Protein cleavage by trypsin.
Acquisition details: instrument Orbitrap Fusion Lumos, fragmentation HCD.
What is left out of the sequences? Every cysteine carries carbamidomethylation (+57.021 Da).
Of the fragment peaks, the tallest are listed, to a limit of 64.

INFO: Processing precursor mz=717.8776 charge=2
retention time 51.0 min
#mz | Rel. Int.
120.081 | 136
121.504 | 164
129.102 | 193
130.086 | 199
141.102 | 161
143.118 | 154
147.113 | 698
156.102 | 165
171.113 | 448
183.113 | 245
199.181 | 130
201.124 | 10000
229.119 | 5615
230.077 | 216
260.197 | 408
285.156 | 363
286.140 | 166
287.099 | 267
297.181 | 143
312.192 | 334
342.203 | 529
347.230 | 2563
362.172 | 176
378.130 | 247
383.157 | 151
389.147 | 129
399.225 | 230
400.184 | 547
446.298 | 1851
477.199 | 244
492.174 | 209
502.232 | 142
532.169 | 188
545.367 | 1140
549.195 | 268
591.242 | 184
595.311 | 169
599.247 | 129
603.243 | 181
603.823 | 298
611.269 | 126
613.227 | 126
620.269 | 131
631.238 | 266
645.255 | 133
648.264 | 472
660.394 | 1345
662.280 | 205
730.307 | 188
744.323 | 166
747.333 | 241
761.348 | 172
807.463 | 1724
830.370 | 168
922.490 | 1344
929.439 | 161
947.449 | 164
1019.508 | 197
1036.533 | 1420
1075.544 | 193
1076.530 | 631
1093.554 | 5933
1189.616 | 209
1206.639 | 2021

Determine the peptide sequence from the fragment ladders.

For precursor m/z 717.8776 and charge 2+: neutral mass 1433.741 Da.

y series, reading in from the C-terminus, initial value water plus a proton (19.018):
y1 147.113: +128.095 = K
y2 260.197: +113.084 = L/I
y3 347.230: +87.033 = S
y4 446.298: +99.068 = V
y5 545.367: +99.069 = V
y6 660.394: +115.027 = D
y7 807.463: +147.069 = F
y8 922.490: +115.027 = D
y9 1036.533: +114.043 = N
y10 1093.554: +57.021 = G
y11 1206.639: +113.085 = L/I
Delta mass, final y ion to intact peptide (MH+): 228.11 = a gap (could be D + L/I, or E + V, or M + P, in either order)

In the b series, reading runs from the N-terminus and begins at a proton (1.007):
b2 229.119: +228.112 = a gap (could be D + L/I, or E + V, or M + P, in either order)
b3 342.203: +113.084 = L/I
b4 399.225: +57.022 = G

So far the sequence reads <gap 228.112>LGNDFDVVSLK, with masses in place of the unread parts. Mass does not tell L from I, so L stands for either.

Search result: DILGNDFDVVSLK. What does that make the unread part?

- DI: calculated 228.111, observed 228.112
Whole peptide: calculated 1433.740 Da, measured 1433.741.

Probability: 99%
Identified fragments:
120.081  immonium F
129.102  y1-H2O
130.086  y1-NH3
143.118  internal LG-CO
147.113  y1
171.113  internal LG
201.124  a2
229.119  b2
230.077  internal ND
260.197  y2
285.156  internal LGN
287.099  internal GND
342.203  b3
347.230  y3
362.172  internal FDV
378.130  internal DFD
399.225  b4
400.184  internal LGND
446.298  y4
477.199  internal DFDV
492.174  internal NDFD
545.367  y5
595.311  y11-NH3 2+
603.823  y11 2+
611.269  b6-NH3
660.394  y6
807.463  y7
922.490  y8
1019.508  y9-NH3
1036.533  y9
1075.544  y10-H2O
1076.530  y10-NH3
1093.554  y10
1189.616  y11-NH3
1206.639  y11